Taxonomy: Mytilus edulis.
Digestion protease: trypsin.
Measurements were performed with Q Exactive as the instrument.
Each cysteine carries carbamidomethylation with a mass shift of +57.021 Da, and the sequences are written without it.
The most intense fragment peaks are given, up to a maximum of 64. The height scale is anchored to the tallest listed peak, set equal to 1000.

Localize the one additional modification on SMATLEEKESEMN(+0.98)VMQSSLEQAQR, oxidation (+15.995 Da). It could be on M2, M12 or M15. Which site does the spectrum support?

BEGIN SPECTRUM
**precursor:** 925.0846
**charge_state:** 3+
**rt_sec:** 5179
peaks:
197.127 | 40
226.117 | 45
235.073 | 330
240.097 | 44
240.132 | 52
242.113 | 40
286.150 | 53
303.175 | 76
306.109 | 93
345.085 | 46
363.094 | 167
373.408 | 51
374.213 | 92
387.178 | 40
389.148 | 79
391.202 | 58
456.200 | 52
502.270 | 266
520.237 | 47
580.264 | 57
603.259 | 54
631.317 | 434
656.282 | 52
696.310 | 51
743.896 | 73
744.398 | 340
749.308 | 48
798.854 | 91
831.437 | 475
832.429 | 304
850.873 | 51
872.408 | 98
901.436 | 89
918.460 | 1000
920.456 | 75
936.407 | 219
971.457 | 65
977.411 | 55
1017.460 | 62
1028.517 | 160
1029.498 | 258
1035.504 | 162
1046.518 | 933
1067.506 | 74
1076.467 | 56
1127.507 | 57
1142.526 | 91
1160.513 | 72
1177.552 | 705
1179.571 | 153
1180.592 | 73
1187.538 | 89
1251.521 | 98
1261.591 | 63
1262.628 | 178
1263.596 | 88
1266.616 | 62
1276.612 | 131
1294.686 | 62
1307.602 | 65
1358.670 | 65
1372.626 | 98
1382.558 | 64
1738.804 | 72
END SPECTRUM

The modification must be on M2, not on M12, to fit b(2) at 235.073, b(3) at 306.109 and b(11) at 1251.521. Ion evidence (b(2) at 235.073, y(10) at 1177.552 and y(11) at 1276.612) fits M2, not M15. The modified residue is M2: SM(+15.99)ATLEEKESEMN(+0.98)VMQSSLEQAQR.

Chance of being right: 0.90
Close rivals: SM(+15.99)ATLEEKESEMNVMQSSLEQAQR as its M+1 isotope, 0.05
Labelled peaks for the first candidate: 918.46 y(8) | 1046.52 y(9) | 1177.55 y(10) | 831.44 y(7) | 631.32 y(5) | 744.40 y(6) | 235.07 b(2) | 502.27 y(4) | 1029.50 y(9)-NH3 | 1028.52 y(9)-H2O | 1276.61 y(11) | 1251.52 b(11) | 306.11 b(3) | 374.21 y(3) | 798.85 b(14) 2+ | 901.44 y(8)-NH3 | 1187.54 b(11)-CH4SO | 389.15 b(4)-H2O | 303.18 y(2) | 1738.80 y(15) | 1160.51 y(10)-NH3 | 971.46 b(9)-CH4SO | 1382.56 b(12) | 1261.59 y(22)-NH3 2+ | 1017.46 b(9)-H2O | 1127.51 y(19) 2+ | 286.15 y(2)-NH3 | 749.31 b(13) 2+ | 520.24 b(5) | 242.11 b(3)-CH4SO